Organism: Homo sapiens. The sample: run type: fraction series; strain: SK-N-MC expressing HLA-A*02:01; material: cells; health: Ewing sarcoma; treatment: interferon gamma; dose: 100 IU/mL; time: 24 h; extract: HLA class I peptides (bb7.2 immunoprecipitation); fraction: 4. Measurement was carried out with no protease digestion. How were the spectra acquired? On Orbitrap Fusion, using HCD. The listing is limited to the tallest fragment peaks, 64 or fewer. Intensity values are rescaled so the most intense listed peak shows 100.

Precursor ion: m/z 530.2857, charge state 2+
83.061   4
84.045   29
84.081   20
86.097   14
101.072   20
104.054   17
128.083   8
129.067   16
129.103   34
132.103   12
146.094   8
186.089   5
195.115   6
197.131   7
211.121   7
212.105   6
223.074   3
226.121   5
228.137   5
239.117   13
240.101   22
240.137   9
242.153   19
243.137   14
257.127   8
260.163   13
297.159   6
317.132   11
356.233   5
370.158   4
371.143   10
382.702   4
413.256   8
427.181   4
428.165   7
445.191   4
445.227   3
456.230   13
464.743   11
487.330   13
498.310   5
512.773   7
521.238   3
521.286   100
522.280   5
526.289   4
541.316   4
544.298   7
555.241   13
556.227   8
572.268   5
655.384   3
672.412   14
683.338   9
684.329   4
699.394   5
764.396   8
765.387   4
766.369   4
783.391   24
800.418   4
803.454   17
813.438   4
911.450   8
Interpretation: QQMGQKVQL [secure]
PTMs: none
Molecular formula: C44H78N14O14S
Calculated mass: 1058.5543 Da
Mass error: +2.4 ppm
Bonds covered: 6 of 8
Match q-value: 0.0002
Residues the ladder does not order: K6-V7
What each peak is: immonium Q-NH3 84.05, immonium K-NH3 84.08, immonium L/I 86.10, a1 101.07, immonium M 104.05, y1 132.10, GQ internal 186.09, VQ internal 228.14, b2-H2O 239.12, b2-NH3 240.10, y2-H2O 242.15, y2-NH3 243.14, b2 257.13, y2 260.16, QMG internal 317.13, QKV internal 356.23, b3-H2O 370.16, b3-NH3 371.14, GQKV internal 413.26, b4-H2O 427.18, b4-NH3 428.17, b4 445.19, MGQK internal 445.23, b8-NH3(2+) 456.23, b8(2+) 464.74, y4 487.33, p-H2O(2+) 521.29, b5-H2O 555.24, b5-NH3 556.23, y6-NH3 655.38, y6 672.41, b6-H2O 683.34, b7-NH3 783.39, b7 800.42, y7 803.45, b8-NH3 911.45